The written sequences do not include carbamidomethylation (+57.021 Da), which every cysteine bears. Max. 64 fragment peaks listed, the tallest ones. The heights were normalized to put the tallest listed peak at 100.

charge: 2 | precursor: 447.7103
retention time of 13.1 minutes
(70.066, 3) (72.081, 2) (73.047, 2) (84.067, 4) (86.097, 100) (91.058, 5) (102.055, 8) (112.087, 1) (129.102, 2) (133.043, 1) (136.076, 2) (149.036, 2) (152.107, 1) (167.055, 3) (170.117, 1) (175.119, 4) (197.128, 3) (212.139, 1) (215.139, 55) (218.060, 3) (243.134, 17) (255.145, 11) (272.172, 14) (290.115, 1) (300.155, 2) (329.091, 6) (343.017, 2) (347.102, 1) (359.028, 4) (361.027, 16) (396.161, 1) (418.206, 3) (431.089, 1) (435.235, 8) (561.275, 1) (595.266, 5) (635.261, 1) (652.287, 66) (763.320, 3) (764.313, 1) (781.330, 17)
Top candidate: LEGCYPR
Chance of being right: 99%
Alternatives: none
Mods: only the fixed ones; Molecular formula: C38H59N11O12S; Mass error: -0.5 ppm; Share of listed intensity explained: 86%; Backbone bonds with an ion: 6 of 6; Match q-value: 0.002; Source protein: Mucin-2 (Muc2, Q80Z19); Residues: 1158-1164; Species: Mus musculus; Neutral mass: 893.406 Da
Fragment annotation: L/I immonium 86.097; y5 652.287; a2 215.139; b2 243.134; y6 781.330; y2 272.172; y2-NH3 255.145; y3 435.235; E immonium 102.055; internal EGC-H2O 329.091; y4 595.266; y1 175.119; P immonium 70.066; internal GC 218.060; y6-H2O 763.320; y3-NH3 418.206; Y immonium 136.076; b3 300.155; y5-NH3 635.261; internal EGC 347.102; C(cam) immonium 133.043; R-NH3 immonium 112.087

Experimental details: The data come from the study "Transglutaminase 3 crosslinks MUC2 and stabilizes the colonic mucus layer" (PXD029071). This sample is of Mus musculus origin. The study asks whether transglutaminase 3 (TGM3) cross-links the MUC2 mucin and stabilizes the colonic mucus layer. Colonic mucus from wild-type and Tgm3 knockout mice was separated by composite agarose-PAGE, and MUC2 bands were excised and analysed by LC-MS/MS to characterise the mucin. Conditions of this sample: strain: C57BL/6N; material: colonic mucus, MUC2 gel band; genotype: wild type. Proteolysis: trypsin. Spectra from Q Exactive HF.